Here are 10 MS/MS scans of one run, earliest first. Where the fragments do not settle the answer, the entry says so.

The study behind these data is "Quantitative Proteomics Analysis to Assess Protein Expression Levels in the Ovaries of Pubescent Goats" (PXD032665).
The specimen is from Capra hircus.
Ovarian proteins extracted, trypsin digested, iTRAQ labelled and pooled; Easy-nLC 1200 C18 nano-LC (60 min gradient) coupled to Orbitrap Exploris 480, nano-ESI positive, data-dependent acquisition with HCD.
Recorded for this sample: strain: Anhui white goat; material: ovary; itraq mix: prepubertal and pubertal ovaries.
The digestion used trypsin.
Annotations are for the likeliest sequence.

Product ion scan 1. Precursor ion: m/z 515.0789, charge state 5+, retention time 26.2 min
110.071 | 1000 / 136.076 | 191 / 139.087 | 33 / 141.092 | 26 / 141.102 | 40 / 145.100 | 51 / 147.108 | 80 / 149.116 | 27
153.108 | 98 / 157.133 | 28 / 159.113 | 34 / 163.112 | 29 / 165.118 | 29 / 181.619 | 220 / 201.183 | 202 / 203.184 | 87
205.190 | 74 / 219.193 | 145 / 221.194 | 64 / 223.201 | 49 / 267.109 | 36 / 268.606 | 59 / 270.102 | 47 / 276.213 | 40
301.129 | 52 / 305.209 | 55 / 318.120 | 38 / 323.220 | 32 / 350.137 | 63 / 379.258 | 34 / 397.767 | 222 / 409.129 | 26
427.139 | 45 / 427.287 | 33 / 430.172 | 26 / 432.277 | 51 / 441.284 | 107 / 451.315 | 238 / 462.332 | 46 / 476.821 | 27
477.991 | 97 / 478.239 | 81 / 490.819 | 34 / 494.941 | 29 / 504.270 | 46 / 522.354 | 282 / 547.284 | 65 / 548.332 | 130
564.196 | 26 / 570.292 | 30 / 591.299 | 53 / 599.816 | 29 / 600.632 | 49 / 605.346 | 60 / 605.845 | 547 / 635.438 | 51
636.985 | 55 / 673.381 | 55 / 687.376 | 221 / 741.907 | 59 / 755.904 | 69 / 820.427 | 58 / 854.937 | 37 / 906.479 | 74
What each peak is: none
Peptide candidates: no peptide assigned

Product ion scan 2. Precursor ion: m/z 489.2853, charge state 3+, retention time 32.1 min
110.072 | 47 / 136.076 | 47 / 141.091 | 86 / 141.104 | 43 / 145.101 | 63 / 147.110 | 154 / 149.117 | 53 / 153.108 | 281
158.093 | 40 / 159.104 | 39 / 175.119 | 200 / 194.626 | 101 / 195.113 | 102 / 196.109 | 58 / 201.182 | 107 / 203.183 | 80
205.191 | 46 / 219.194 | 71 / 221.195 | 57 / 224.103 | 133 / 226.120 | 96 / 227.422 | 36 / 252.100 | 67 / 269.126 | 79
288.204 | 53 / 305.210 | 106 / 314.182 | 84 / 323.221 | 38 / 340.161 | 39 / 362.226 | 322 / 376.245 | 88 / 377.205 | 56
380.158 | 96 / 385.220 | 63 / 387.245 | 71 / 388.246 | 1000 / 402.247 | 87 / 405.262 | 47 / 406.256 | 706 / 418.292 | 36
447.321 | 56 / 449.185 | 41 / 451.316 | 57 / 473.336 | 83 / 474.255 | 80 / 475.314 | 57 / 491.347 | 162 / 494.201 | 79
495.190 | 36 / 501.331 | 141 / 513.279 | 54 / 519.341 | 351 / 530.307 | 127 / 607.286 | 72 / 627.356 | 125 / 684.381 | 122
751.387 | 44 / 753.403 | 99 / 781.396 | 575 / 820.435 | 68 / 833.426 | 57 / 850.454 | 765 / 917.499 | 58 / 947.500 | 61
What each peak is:
y1	175.119
y2	288.204
y3	402.247
y4	530.307
y5	627.356
y5++	314.182
y6	684.381
y7	753.403
y7++	377.205
y8	850.454
y9	947.500
y9++	474.255
b1	406.256
b2	519.341
y1-NH3	158.093
y3-NH3	385.220
y4-NH3	513.279
y8-NH3	833.426
b2-H2O	501.331
a2	491.347
int PP	195.113
int PS[Dehydrated]G	224.103
int PQ	226.120
int PQN	340.161
Peptide candidates:
  [iTRAQ8plex]-TLPPS[Dehydrated]GPQNLR (high)
Mass error: -1.0 ppm | Share of listed intensity explained: 46%

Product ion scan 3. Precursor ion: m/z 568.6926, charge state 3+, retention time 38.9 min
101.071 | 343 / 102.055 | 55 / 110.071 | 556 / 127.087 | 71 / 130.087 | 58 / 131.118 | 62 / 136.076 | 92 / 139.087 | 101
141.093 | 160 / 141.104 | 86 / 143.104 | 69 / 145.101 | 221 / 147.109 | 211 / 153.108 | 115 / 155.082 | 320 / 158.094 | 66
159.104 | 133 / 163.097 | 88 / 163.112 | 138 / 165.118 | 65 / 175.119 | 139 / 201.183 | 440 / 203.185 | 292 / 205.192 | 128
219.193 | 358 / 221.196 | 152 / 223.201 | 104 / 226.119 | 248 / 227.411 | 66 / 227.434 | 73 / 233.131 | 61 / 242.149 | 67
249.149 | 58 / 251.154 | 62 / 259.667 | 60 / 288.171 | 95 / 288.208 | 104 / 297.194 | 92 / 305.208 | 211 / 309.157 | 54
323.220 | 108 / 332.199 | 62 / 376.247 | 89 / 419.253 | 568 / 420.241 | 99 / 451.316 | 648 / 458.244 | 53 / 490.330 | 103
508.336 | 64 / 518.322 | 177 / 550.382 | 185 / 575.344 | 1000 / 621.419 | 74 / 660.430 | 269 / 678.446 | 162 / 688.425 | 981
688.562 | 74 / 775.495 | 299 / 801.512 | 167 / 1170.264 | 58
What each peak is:
y1	451.316
y2	550.382
y3	621.419
y4	678.446
y5	775.495
b1	419.253
b2	518.322
b3	575.344
b4	688.425
b5	801.512
y4-H2O	660.430
a2	490.330
int PGA	226.119
immonium Q	101.071
Peptide candidates:
  [iTRAQ8plex]-NVGLIQPGAVK[iTRAQ8plex] (very high)
Mass error: +0.3 ppm | Share of listed intensity explained: 47%

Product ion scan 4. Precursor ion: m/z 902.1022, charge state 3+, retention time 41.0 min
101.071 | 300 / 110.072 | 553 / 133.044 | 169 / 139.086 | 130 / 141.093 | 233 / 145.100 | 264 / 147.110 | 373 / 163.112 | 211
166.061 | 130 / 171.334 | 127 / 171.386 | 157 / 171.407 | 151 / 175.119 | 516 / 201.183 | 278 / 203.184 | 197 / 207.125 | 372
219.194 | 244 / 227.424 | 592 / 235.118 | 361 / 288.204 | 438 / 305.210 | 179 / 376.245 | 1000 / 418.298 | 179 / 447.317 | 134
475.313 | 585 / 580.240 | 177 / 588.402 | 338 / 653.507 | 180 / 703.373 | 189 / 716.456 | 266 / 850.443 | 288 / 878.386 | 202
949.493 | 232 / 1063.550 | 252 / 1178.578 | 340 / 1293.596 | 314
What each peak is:
y1	175.119
y2	288.204
y6	703.373
y7	850.443
y8	949.493
y9	1063.550
y10	1178.578
y11	1293.596
b1	376.245
b2	475.313
b3	588.402
b4	716.456
b13++	878.386
a2	447.317
int PH-CO	207.125
int PH	235.118
immonium Q	101.071
immonium H	110.072
immonium C(cam)	133.044
tag ion	305.210
Peptide candidates:
  [iTRAQ8plex]-AVLQEN[Deamidated]GC[Carbamidomethyl]PHDDNVFSQAELR (moderate)
  [iTRAQ8plex]-AVLQENGC[Carbamidomethyl]PHDDNVFSQAELR picked at isotope +1 (very low)
Deamidation and a 13C precursor both add about 1 Da.

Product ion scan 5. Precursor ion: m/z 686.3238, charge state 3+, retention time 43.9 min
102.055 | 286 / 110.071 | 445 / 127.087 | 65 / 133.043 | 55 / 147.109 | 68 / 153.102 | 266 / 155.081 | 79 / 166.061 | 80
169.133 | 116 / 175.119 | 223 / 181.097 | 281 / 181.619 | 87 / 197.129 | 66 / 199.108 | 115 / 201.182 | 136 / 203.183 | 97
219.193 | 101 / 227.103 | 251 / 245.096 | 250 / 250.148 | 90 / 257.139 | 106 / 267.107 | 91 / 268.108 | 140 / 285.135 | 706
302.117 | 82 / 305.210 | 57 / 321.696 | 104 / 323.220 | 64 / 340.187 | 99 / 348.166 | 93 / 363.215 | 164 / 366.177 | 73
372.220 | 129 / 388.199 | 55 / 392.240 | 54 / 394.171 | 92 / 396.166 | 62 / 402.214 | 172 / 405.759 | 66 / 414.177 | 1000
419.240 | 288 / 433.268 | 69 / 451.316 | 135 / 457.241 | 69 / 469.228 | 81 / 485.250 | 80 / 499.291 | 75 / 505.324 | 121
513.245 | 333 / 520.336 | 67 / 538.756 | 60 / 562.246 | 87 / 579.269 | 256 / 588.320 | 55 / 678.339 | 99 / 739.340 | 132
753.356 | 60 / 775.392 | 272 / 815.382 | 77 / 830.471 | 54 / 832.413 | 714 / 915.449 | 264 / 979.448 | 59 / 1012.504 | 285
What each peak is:
y1	175.119
y3	419.240
y4	579.269
y5	678.339
y6	775.392
y6++	388.199
y7	832.413
y8	979.448
y9++	538.756
b2	285.135
b3	414.177
b4	513.245
b6	739.340
y3-NH3	402.214
y4-NH3	562.246
y7-NH3	815.382
y8-CH4SO	915.449
y9-CH4SO	1012.504
b3-H2O	396.166
a2	257.139
a4	485.250
int GP-CO	127.087
int GP	155.081
int VP-CO	169.133
int VP	197.129
int PE-CO	199.108
int PE	227.103
int PM[Oxidation]	245.096
int HE	267.107
int PM[Oxidation]G	302.117
int PEL	340.187
int HEV-H2O	348.166
int HEV	366.177
int PELE	469.228
immonium E	102.055
immonium H	110.071
immonium C(cam)	133.043
Peptide candidates:
  FHEVPELEPM[Oxidation]GPVC[Carbamidomethyl]PFR (high)
Mass error: -2.5 ppm | Share of listed intensity explained: 73%

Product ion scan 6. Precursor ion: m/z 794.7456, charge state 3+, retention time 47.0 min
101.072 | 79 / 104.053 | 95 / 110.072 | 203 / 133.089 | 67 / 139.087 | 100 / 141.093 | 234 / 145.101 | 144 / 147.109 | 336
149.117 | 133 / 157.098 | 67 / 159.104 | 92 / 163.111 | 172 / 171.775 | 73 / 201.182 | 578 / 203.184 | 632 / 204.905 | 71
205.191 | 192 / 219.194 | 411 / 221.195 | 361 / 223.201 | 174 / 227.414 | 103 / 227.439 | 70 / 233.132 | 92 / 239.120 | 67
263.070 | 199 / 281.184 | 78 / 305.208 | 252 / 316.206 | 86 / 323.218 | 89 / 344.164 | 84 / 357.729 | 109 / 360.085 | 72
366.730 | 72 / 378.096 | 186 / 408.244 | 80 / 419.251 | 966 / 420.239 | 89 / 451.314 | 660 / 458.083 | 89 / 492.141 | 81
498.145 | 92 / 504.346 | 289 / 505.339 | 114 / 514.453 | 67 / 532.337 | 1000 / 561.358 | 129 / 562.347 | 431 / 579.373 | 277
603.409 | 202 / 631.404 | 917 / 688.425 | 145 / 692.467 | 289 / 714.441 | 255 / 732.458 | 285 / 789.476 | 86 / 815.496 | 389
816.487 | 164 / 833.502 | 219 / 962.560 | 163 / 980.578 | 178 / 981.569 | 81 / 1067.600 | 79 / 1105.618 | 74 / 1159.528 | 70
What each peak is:
y1	451.314
y2	579.373
y3	692.467
b1	419.251
b2	532.337
b3	631.404
b4	732.458
b5	833.502
b6	980.578
b7	1067.600
y2-NH3	562.347
b4-H2O	714.441
b5-H2O	815.496
b5-NH3	816.487
b6-H2O	962.560
a2	504.346
a3	603.409
int DM[Oxidation]	263.070
int DDM[Oxidation]	378.096
immonium Q	101.072
immonium M	104.053
Peptide candidates:
  [iTRAQ8plex]-NLVTTFSNMDDM[Oxidation]LQK[iTRAQ8plex] picked at isotope +1 (low)
  [iTRAQ8plex]-NLVTTFSNM[Oxidation]DDMLQK[iTRAQ8plex] picked at isotope +1 (low)
Localization is not certain.

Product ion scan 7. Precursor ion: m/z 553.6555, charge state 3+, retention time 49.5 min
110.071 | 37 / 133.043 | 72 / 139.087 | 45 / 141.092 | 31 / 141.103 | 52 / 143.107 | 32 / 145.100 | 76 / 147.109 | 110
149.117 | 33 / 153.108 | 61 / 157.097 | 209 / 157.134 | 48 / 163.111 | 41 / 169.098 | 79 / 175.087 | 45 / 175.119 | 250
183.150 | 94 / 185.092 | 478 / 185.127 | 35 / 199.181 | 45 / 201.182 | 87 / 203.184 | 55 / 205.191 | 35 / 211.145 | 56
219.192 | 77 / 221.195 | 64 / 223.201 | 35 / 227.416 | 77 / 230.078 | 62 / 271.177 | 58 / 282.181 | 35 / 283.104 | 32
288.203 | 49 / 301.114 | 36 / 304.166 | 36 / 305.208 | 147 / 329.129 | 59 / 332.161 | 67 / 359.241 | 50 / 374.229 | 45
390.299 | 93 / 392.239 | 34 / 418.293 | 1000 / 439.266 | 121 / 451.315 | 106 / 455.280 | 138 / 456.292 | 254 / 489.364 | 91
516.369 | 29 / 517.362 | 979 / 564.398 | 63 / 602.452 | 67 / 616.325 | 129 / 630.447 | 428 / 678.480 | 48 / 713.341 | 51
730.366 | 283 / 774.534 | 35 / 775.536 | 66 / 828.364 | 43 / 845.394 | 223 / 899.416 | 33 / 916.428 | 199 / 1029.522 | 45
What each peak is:
y1	175.119
y2	288.203
y3	359.241
y4	456.292
y5	616.325
y6	730.366
y7	845.394
y8	916.428
y9	1029.522
b1	418.293
b2	517.362
b3	630.447
y2-NH3	271.177
y4-NH3	439.266
y6-NH3	713.341
y7-NH3	828.364
y8-NH3	899.416
a1	390.299
a2	489.364
a3	602.452
int PA-CO	141.103
int LA-CO	157.134
int PA	169.098
int LA	185.127
int N[Deamidated]N	230.078
int PAL	282.181
int AN[Deamidated]N	301.114
int C[Carbamidomethyl]PA	329.129
immonium C(cam)	133.043
Peptide candidates:
  [iTRAQ8plex]-LVILAN[Deamidated]NC[Carbamidomethyl]PALR (very high)
Mass error: -2.7 ppm | Share of listed intensity explained: 65%

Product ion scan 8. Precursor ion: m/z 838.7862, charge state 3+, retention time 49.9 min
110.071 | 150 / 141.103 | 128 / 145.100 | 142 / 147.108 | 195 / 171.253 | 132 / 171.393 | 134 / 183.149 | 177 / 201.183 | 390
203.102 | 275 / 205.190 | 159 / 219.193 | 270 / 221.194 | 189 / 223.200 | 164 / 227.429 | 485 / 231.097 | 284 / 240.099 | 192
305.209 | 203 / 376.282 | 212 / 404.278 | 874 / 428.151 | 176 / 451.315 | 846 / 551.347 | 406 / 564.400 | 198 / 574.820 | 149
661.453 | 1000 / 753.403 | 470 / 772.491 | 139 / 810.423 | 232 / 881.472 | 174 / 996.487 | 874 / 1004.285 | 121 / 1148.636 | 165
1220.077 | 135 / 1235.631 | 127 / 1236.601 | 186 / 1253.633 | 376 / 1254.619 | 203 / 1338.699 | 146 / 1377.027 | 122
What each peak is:
y1	451.315
y2	564.400
y3	661.453
y7	1148.636
y7++	574.820
b1	404.278
b2	551.347
b4	753.403
b5	810.423
b6	881.472
b7	996.487
b10	1253.633
y4-NH3	772.491
b10-H2O	1235.631
b10-NH3	1236.601
a1	376.282
int TE-CO	203.102
int TE	231.097
tag ion	305.209
Peptide candidates:
  [iTRAQ8plex]-VFSN[Deamidated]GADLSGITEEQPLK[iTRAQ8plex] (very high)
Mass error: -4.2 ppm | Share of listed intensity explained: 65%

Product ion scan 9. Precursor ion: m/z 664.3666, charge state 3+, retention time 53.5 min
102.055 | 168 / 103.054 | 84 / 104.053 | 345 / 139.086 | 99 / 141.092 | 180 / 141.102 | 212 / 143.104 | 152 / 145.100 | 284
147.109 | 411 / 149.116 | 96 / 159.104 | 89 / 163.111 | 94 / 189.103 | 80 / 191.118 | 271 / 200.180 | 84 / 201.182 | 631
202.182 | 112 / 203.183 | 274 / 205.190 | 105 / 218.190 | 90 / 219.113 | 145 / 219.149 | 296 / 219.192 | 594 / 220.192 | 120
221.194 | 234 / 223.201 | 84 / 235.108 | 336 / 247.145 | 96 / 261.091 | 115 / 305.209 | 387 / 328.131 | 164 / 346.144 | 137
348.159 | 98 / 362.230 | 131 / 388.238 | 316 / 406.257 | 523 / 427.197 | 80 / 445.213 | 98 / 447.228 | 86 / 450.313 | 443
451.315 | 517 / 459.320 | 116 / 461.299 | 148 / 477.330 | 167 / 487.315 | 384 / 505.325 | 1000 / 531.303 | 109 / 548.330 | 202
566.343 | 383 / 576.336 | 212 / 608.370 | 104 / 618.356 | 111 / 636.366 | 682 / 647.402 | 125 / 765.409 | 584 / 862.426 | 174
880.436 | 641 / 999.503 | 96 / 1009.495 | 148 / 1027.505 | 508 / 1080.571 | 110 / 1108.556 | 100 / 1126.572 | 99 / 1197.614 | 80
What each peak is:
y1	451.315
y2	566.343
b1	406.257
b2	505.325
b3	636.366
b4	765.409
b5	862.426
b6	1009.495
b7	1108.556
y2-H2O	548.330
y3-H2O	647.402
b2-H2O	487.315
b3-H2O	618.356
a2	477.330
a3	608.370
a7	1080.571
immonium E	102.055
immonium M	104.053
tag ion	305.209
Peptide candidates:
  [iTRAQ8plex]-TVMEN[Ammonia-loss]FVAFVDK[iTRAQ8plex] (moderate)

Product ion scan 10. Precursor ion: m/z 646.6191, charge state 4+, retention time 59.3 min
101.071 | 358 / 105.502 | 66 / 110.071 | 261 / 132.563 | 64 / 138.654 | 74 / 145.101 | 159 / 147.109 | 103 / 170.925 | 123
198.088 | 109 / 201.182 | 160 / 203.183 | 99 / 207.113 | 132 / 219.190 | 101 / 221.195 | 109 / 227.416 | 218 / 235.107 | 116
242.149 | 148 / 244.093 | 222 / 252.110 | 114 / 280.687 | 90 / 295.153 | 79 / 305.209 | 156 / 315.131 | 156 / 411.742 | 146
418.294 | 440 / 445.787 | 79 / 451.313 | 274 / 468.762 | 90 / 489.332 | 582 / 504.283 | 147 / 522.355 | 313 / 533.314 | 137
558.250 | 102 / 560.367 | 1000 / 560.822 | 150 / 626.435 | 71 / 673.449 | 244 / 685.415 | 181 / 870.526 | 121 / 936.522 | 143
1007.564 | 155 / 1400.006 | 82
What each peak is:
y1	451.313
y2	522.355
y3	685.415
y4++	411.742
y6	936.522
y6++	468.762
y7	1007.564
y7++	504.283
y8++	560.822
b1	418.294
b2	489.332
b3	560.367
b4	673.449
b6-H2O	870.526
int SF-CO	207.113
int SF	235.107
int LQ	242.149
int DQ	244.093
int GGH	252.110
int ADQ	315.131
immonium Q	101.071
immonium H	110.071
tag ion	305.209
Peptide candidates:
  [iTRAQ8plex]-IAALQSFADQLIAGGHYAK[iTRAQ8plex] picked at isotope +1 (very high)
Share of listed intensity explained: 74%